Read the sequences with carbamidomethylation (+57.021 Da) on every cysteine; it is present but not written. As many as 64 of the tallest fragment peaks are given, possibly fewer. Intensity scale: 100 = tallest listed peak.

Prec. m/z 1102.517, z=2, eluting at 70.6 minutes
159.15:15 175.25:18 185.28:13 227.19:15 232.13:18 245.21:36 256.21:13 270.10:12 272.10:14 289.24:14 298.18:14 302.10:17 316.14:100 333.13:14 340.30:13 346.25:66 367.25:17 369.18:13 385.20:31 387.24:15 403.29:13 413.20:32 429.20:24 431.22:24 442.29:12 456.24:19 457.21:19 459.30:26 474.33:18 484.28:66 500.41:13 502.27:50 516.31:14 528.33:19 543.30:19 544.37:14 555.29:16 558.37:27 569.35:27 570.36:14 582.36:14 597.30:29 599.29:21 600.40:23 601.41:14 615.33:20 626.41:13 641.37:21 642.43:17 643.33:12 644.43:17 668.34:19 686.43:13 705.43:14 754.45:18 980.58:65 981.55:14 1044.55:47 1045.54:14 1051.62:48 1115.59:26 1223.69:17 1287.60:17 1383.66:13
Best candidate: SVDEAIAACGDAPEIM[Oxidation]VIGGGR
Conf.: very high
Chemical formula: C90H150N26O34S2; Calculated monoisotopic mass: 2203.0249 Da; Explained intensity: 43%; Measured neutral mass: 2203.019 Da; Stretches of unproven order: S1-D3, A8-C9, G10-D11, P13-I15
Peaks accounted for: {"a2+": 159.15, "y1+": 175.25, "y2+": 232.13, "y3+": 289.24, "b3+": 302.10, "y4+": 346.25, "a4+": 403.29, "b4-H2O+": 413.20, "b4+": 431.22, "y5-NH3+": 442.29, "y5+": 459.30, "a5+": 474.33, "b5-H2O+": 484.28, "b5+": 502.27, "y6+": 558.37, "b6-H2O+": 597.30, "b6+": 615.33, "y13++": 644.43, "b7-H2O+": 668.34, "b7+": 686.43, "y7+": 705.43, "y10+": 1044.55, "y10+ 13C": 1045.54, "y11+": 1115.59, "y13+": 1287.60}

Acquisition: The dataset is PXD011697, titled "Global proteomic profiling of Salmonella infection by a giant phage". The material is from Salmonella phage SPN3US. The sample: material: cells; medium: M9CA medium with glucose. Proteins were subjected to digestion with trypsin. The spectra were recorded on Orbitrap Fusion Lumos. Fragment masses are of low resolution, good to about 0.5 m/z.